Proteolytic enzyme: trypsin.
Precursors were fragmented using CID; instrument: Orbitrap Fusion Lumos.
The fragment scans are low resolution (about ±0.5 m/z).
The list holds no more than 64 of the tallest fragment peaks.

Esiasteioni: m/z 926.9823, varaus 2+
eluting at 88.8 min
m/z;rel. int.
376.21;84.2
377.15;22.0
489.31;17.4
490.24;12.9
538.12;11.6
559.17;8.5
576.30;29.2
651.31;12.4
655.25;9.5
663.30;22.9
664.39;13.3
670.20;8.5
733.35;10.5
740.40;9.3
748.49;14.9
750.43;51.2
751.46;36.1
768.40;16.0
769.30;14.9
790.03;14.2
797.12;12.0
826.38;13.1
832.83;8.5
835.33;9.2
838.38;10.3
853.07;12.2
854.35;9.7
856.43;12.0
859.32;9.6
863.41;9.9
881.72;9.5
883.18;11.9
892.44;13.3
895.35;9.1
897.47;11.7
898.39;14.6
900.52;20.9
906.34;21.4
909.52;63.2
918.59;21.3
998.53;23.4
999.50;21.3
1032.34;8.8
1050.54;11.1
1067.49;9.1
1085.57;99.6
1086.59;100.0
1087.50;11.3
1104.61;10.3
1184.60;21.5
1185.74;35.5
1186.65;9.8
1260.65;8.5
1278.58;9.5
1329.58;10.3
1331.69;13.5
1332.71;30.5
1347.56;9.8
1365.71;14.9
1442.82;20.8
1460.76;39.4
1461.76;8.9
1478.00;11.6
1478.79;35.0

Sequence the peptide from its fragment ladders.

At charge 2+, a precursor m/z of 926.9823 gives a neutral mass of 1851.950 Da.

From the C-terminus, the y series, with water plus one proton (19.018) as its origin:
y1 376.21: +357.19 = K(+229.16)
y2 489.31: +113.10 = L/I
y3 576.30: +86.99 = S
y4 663.30: +87.00 = S
y5 750.43: +87.13 = S
y6 897.47: +147.04 = tentatively F, or M(+15.99)
y7 998.53: +101.06 = T
y8 1085.57: +87.04 = S
y9 1184.60: +99.03 = V
y10 1331.69: +147.09 = F
Step from the final y ion to the whole peptide (MH+): 521.27 = a stretch that the mass alone does not identify

That gives [521.27]FVST[147.04]SSSLK(tmt); these steps do not settle the rest. Leu and Ile weigh the same, so both are written L.

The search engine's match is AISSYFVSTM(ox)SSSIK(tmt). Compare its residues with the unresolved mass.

The gap of 521.27 is AISSY, calculated 521.249.
The gap of 147.04 is M(ox), calculated 147.035.
The peptide's calculated mass is 1851.949 Da.

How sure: 99%
Fragment annotation:
376.21: y1
377.15: y1 iso1
489.31: y2
576.30: y3
651.31: b6-H2O
663.30: y4
733.35: y5-NH3
740.40: a7
750.43: y5
768.40: b7
897.47: y6
998.53: y7
1067.49: y8-H2O
1085.57: y8
1184.60: y9
1331.69: y10